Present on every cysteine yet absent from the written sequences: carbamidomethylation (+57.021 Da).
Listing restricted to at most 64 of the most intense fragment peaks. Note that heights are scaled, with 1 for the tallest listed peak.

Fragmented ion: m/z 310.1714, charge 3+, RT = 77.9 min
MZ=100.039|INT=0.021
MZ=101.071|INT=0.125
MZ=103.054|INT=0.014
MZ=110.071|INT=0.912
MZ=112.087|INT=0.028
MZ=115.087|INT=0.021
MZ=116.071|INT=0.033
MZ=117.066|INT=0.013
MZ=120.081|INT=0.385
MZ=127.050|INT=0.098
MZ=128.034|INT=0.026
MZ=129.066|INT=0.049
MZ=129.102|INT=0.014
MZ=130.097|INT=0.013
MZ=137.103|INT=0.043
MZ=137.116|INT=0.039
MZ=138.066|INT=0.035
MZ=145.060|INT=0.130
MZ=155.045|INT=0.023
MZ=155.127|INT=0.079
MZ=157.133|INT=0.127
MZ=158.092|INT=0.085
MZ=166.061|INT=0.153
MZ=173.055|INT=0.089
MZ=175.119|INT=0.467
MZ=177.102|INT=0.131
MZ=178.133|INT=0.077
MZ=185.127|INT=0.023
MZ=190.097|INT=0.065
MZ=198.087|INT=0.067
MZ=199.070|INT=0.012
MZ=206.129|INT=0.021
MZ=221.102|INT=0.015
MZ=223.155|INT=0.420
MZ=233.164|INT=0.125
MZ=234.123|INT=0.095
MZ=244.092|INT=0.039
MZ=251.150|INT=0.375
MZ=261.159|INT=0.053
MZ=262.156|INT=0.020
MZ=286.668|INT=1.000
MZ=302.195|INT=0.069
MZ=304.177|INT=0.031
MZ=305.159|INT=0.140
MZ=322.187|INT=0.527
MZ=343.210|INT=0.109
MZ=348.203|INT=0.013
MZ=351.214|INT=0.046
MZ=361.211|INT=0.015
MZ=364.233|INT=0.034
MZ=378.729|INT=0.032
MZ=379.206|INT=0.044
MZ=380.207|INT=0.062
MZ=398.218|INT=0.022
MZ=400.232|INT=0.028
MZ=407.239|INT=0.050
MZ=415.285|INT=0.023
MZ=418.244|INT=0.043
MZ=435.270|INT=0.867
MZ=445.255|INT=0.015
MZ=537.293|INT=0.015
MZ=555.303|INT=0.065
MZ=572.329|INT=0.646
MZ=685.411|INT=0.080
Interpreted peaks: 101.071 (int(GA-CO)) | 110.071 (imm H) | 112.087 (imm R-NH3) | 120.081 (imm F) | 129.066 (int(GA)) | 145.060 (a2) | 155.045 (b2-H2O) | 157.133 (int(AI-CO)) | 158.092 (y1-NH3) | 173.055 (b2) | 175.119 (y1) | 185.127 (int(AI)) | 223.155 (int(IH-CO)) | 233.164 (int(IF-CO)) | 244.092 (b3) | 251.150 (int(IH)) | 261.159 (int(IF)) | 286.668 (y4²⁺) | 304.177 (y2-H2O) | 305.159 (y2-NH3) | 322.187 (y2) | 343.210 (y5²⁺) | 364.233 (int(IHI)) | 378.729 (y6²⁺) | 379.206 (int(GAIH)) | 398.218 (int(HIF)) | 407.239 (y7²⁺) | 418.244 (y3-NH3) | 435.270 (y3) | 555.303 (y4-NH3) | 572.329 (y4) | 685.411 (y5)
What it could be:
  N(+0.98)GAIHIFR	99%
PTMs: deamidation on N1
Calculated mass: 927.4927 Da
Backbone bonds with an ion: 7 of 7
Protein: Periostin (POSTN, Q15063)
Order taken from the database: none

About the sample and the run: The sample comes from Homo sapiens. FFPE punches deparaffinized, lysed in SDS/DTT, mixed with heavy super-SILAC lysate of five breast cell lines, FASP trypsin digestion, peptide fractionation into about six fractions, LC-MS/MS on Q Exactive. Digestion: trypsin. Fragment ions were generated by HCD.